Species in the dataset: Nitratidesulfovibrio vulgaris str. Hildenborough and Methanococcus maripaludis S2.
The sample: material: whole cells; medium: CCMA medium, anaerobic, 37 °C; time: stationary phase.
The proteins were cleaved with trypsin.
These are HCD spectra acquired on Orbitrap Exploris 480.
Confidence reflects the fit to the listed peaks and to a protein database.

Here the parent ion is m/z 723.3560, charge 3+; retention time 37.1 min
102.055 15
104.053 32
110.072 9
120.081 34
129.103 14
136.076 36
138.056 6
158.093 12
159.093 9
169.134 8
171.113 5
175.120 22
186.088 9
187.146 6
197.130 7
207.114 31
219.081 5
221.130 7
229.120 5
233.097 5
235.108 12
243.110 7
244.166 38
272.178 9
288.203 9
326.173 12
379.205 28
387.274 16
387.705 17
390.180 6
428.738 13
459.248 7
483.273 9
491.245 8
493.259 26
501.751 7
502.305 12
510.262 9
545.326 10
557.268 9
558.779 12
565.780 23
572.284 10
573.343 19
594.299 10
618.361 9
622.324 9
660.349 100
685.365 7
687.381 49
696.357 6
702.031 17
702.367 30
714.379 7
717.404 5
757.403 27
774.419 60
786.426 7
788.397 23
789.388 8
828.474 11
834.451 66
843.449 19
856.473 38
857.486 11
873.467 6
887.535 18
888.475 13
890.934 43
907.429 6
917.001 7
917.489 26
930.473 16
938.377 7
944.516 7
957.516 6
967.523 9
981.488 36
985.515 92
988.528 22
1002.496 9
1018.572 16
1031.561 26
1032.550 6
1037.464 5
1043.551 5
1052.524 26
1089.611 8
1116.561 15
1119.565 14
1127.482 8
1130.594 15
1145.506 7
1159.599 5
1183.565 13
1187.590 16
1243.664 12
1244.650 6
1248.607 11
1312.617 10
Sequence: RQFLDPVEMAM[+15.9949]FNADVIR
Estimated confidence: highly likely, 90%
Close rivals: none in contention
Molecular formula: C95H150N26O28S2
Error: -4.3 ppm
Bond coverage: 14 of 17
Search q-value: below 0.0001
Protein: F420-dependent methylenetetrahydromethanopterin dehydrogenase (mtd, Q6M099)
Protein positions: 125-142
Protein's organism: Methanococcus maripaludis
Neutral mass: 2167.046 Da
Order not fixed by the main ion series: R1-L4
Assignments:
102.055,imm E
104.053,imm M
120.081,imm F
158.093,y(1)-NH3
169.134,int PV-CO
175.120,y(1)
186.088,int NA
197.130,int PV
219.081,int AM[+15.9949]
229.120,int LD
288.203,y(2)
326.173,int LDP
379.205,b(6)++
387.274,y(3)
428.738,b(7)++
459.248,y(8)-CH4SO++
491.245,y(8)++
493.259,b(8)++
502.305,y(4)
545.326,b(4)
558.779,b(9)++
573.343,y(5)
594.299,b(10)++
660.349,b(5)
687.381,y(6)
702.031,prec-CH4SO+++
702.367,prec-CH4SO+++ isotope
757.403,b(6)
828.474,a(7)
834.451,y(7)
856.473,b(7)
917.489,y(8)-CH4SO
957.516,a(8)
981.488,y(8)
985.515,b(8)
988.528,y(9)-CH4SO
1052.524,y(9)
1116.561,b(9)
1119.565,y(10)-CH4SO
1159.599,a(10)
1183.565,y(10)
1187.590,b(10)
1248.607,y(11)-CH4SO
1312.617,y(11)